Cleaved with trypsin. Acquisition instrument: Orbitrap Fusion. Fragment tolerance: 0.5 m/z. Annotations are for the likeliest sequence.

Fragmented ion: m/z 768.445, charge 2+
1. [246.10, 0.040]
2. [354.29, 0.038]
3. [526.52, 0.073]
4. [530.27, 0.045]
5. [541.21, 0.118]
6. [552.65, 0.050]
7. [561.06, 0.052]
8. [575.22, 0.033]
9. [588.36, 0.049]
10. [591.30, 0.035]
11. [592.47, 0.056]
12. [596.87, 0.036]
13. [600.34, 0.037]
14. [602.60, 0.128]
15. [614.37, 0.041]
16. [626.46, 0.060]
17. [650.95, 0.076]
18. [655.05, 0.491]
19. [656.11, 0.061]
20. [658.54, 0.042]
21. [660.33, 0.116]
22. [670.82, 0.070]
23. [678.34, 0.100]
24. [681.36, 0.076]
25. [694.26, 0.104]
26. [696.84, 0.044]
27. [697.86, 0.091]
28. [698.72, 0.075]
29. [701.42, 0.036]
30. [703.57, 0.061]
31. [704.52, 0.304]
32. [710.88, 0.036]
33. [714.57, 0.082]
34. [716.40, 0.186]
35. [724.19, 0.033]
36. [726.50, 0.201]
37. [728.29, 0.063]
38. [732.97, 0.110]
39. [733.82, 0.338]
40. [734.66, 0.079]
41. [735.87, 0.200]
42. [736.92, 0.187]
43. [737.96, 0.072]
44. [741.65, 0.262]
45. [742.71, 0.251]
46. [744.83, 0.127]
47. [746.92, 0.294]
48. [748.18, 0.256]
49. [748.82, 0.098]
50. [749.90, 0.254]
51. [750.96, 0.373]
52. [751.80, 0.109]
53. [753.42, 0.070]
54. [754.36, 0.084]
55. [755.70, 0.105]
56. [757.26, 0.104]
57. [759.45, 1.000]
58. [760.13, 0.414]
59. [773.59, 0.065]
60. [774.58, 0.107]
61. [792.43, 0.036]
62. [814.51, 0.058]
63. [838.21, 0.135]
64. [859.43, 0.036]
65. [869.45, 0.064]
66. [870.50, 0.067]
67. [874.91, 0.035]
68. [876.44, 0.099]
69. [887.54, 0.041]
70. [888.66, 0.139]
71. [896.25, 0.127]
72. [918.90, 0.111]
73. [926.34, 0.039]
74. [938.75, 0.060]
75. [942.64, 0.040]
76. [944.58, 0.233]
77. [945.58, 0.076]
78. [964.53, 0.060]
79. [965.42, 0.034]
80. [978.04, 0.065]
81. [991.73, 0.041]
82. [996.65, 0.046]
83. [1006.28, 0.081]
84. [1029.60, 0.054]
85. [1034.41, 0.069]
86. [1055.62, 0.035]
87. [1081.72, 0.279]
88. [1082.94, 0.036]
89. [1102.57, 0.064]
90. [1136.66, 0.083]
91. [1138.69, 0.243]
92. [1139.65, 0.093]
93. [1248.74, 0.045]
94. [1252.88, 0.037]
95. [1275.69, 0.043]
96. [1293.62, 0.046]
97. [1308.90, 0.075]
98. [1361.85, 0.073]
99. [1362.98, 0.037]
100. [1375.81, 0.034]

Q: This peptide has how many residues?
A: Number of residues: 15.

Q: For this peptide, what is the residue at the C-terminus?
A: That is arginine (R).

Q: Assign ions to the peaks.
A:
  759.45 precursor-H2O^2
  655.05 y13^2
  704.52 y14^2
  1081.72 y10
  1138.69 y11
  944.58 y9
  660.33 y6
  876.44 b9
  1139.65 y11+i
  945.58 y9+i
  1308.90 y13
  1361.85 b14
  870.50 y8-NH3
  773.59 y7
  592.47 b6
  1248.74 b13
  887.54 y8
  1362.98 b14+i
  859.43 b9-NH3

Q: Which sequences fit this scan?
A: KVGLGHGNLGAMLLR
Match confidence: 99%

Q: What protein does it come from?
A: GGGtGRT protein (B2M23_11425, A0AAC9W3C5), residues 99 to 113.

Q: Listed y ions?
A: y6, y7, y8, y9, y10, y11, y13 and y14.

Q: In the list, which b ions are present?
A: b6, b9, b13 and b14.

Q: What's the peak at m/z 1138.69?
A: At m/z 1138.69 the ion is y11, which denotes the last 11 residues (GHGNLGAMLLR), charge 1+.